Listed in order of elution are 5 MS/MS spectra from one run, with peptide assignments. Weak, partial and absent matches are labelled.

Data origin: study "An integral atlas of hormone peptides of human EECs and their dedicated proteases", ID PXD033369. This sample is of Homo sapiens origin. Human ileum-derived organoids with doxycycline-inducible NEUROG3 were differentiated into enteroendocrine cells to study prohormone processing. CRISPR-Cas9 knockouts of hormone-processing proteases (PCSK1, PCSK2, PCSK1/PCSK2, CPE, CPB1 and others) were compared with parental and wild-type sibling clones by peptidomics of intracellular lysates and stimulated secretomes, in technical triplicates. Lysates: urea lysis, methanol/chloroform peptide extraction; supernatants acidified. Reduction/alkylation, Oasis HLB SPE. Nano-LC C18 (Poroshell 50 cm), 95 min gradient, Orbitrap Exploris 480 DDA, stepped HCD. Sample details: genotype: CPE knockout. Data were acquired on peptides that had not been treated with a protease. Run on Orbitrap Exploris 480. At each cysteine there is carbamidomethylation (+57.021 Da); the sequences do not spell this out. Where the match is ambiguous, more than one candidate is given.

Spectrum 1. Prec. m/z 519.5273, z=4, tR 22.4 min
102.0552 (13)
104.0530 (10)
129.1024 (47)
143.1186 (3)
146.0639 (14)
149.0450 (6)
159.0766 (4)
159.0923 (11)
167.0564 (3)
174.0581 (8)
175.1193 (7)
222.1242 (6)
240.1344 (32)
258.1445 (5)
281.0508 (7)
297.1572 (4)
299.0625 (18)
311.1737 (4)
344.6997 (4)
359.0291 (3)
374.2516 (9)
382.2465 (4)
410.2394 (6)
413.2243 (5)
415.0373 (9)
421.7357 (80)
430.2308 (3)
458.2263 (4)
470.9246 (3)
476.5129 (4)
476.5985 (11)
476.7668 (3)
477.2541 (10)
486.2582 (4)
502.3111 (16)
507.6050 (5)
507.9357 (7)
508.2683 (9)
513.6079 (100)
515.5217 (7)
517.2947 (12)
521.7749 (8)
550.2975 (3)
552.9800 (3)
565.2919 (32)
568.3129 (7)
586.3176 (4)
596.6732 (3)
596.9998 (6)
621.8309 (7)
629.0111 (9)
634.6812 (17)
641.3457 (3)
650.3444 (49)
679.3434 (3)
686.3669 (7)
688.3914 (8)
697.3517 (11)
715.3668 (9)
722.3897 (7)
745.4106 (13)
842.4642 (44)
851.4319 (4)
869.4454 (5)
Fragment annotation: y13(2+) at 745.4106, b2 at 258.1445, b4 at 458.2263, b5 at 586.3176, b7 at 842.4642, b7(2+) at 421.7357, b8(2+) at 486.2582, b16(3+) at 629.0111, b2-H2O at 240.1344, b5-H2O at 568.3129, b6-NH3 at 697.3517, b7-NH3(2+) at 413.2243, b8-H2O(2+) at 477.2541, a1 at 102.0552, a4 at 430.2308
ID: EKEAKQKELSEKQLSQAT - moderate, 80% or something else - very weak, 20%
Measured neutral mass: 2074.080 Da

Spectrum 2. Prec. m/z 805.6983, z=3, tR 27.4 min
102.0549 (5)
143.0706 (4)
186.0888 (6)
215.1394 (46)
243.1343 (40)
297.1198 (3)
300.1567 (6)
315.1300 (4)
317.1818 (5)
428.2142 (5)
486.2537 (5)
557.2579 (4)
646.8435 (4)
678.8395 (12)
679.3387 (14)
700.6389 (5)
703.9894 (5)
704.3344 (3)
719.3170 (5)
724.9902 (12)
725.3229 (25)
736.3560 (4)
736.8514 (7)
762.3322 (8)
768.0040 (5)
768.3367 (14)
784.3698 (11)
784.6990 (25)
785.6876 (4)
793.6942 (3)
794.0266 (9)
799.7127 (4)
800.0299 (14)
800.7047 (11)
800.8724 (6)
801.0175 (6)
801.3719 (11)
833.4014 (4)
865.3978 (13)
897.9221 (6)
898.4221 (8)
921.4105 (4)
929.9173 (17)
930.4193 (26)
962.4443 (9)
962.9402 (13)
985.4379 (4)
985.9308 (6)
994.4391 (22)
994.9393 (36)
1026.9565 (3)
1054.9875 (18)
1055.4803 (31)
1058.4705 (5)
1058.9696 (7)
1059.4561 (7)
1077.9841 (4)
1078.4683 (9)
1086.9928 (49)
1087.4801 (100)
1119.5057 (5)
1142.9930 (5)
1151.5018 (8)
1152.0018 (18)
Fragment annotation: y8(2+) at 486.2537, y11(2+) at 678.8395, y12(2+) at 736.3560, y13(2+) at 800.8724, y14(2+) at 865.3978, y15(2+) at 929.9173, y16(2+) at 994.4391, y17(2+) at 1058.4705, y18(3+) at 724.9902, y19(2+) at 1151.5018, y19(3+) at 768.0040, b2 at 243.1343, b3 at 300.1567, b4 at 428.2142, b5 at 557.2579, y11-CH4SO(2+) at 646.8435, y14-CH4SO(2+) at 833.4014, y15-CH4SO(2+) at 897.9221, y15-NH3(2+) at 921.4105, y16-CH4SO(2+) at 962.4443, y16-H2O(2+) at 985.4379, y16-NH3(2+) at 985.9308, y18-H2O(2+) at 1077.9841, y18-NH3(2+) at 1078.4683, y19-CH4SO(2+) at 1119.5057, y19-NH3(2+) at 1142.9930, b17-H2O(2+) at 994.9393, a2 at 215.1394, prec-CH4SO(3+) at 784.3698, prec-NH3(3+) at 800.0299, GQ internal at 186.0888, EGQ-H2O internal at 297.1198, EGQ internal at 315.1300, imm. E at 102.0549, y11(2+)+i at 679.3387, y18(3+)+i at 725.3229, y12(2+)+i at 736.8514, y19(3+)+i at 768.3367, prec-CH4SO(3+)+i at 784.6990, y13(2+)+i at 801.3719, y15-CH4SO(2+)+i at 898.4221, y15(2+)+i at 930.4193, y16-CH4SO(2+)+i at 962.9402, y17(2+)+i at 1058.9696, y19(2+)+i at 1152.0018
ID: LEGQEEEEDNRDSSM[Oxidation]KLSFR - very strong, 99%
Modifications: oxidation on M15
Formula: C97H155N29O41S
Theoretical neutral mass: 2414.0656 Da
Cleavages seen: 10 of 19
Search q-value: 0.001
Measured neutral mass: 2414.073 Da

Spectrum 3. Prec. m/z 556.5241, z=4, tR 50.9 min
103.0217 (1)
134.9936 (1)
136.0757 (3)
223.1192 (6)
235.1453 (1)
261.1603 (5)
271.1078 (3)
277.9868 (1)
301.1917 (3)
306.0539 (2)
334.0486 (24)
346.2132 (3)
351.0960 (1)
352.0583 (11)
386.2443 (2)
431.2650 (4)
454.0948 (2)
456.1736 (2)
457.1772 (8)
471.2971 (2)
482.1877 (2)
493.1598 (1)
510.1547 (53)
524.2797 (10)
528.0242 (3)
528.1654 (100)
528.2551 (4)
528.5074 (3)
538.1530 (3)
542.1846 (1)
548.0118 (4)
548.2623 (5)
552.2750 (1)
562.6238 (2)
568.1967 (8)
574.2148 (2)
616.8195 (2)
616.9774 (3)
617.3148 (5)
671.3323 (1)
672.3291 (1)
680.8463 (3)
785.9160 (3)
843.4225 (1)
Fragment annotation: y9(2+) at 616.8195, y10(2+) at 680.8463, y12(2+) at 785.9160, y12(3+) at 524.2797, y13(2+) at 843.4225, y13(3+) at 562.6238, y14(3+) at 616.9774, y15(3+) at 671.3323, y10-NH3(2+) at 672.3291, imm. Y at 136.0757, y14(3+)+i at 617.3148
ID: NPYYDPLQWKSSHFERR - strong, 90%
Modifications: none
Formula: C102H143N29O28
Theoretical neutral mass: 2222.0657 Da
Cleavages seen: 6 of 16
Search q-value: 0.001
Measured neutral mass: 2222.067 Da

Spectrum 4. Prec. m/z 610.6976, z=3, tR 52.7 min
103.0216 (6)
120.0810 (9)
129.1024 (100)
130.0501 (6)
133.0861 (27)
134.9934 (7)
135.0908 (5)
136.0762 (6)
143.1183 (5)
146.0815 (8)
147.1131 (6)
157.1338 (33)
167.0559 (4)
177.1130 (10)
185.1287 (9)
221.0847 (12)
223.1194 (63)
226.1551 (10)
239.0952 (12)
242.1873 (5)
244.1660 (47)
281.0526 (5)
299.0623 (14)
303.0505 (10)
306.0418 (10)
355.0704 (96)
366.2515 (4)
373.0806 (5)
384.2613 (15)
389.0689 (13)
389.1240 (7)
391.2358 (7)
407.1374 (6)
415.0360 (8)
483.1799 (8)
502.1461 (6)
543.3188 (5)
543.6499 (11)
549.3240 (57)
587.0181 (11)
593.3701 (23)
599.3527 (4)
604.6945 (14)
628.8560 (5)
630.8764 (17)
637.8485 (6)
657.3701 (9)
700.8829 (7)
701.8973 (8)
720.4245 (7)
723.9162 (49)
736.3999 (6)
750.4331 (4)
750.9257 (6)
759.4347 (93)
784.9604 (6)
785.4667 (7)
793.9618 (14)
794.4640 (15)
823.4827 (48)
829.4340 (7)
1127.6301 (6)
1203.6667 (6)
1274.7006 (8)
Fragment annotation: y1 at 147.1131, y2 at 244.1660, y3 at 391.2358, y11(2+) at 630.8764, y12(2+) at 723.9162, y13(2+) at 759.4347, y14(2+) at 823.4827, y14(3+) at 549.3240, y15(3+) at 587.0181, b2 at 185.1287, b4 at 384.2613, b6 at 657.3701, b13(2+) at 720.4245, b14(2+) at 793.9618, y1-H2O at 129.1024, y2-H2O at 226.1551, y13-H2O(2+) at 750.4331, y13-NH3(2+) at 750.9257, b4-H2O at 366.2515, b14-H2O(2+) at 784.9604, a2 at 157.1338, prec-H2O(3+) at 604.6945, imm. F at 120.0810, b14-H2O(2+)+i at 785.4667, b14(2+)+i at 794.4640
ID: ALKAWSVARLSQKFPK - very strong, 99%
Modifications: none
Formula: C86H140N24O20
Theoretical neutral mass: 1829.0676 Da
Cleavages seen: 9 of 15
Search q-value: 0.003
Measured neutral mass: 1829.071 Da

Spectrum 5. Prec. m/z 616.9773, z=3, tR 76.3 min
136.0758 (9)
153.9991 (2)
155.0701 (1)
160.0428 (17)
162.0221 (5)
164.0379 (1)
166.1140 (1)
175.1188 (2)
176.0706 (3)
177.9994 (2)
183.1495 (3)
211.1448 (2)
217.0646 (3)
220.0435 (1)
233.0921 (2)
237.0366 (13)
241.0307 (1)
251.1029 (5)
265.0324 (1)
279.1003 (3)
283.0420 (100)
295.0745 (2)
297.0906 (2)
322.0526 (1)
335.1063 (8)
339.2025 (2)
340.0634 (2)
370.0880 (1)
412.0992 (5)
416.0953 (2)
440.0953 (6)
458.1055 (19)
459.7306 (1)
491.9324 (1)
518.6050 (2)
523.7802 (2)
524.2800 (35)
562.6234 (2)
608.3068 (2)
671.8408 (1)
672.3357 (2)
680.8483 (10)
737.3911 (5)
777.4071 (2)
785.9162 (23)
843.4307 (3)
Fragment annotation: y1 at 175.1188, y2(2+) at 166.1140, y7(2+) at 459.7306, y8(2+) at 523.7802, y10(2+) at 680.8483, y11(2+) at 737.3911, y11(3+) at 491.9324, y12(2+) at 785.9162, y12(3+) at 524.2800, y13(2+) at 843.4307, y13(3+) at 562.6234, b2 at 279.1003, y9-NH3(2+) at 608.3068, y10-H2O(2+) at 671.8408, y10-NH3(2+) at 672.3357, y12-NH3(2+) at 777.4071, a2 at 251.1029, PLQ internal at 339.2025, imm. Y at 136.0758
ID: YDPLQWKSSHFERR - very strong, 99%
Modifications: none
Formula: C84H121N25O23
Theoretical neutral mass: 1847.9067 Da
Cleavages seen: 8 of 13
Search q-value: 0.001
Measured neutral mass: 1847.910 Da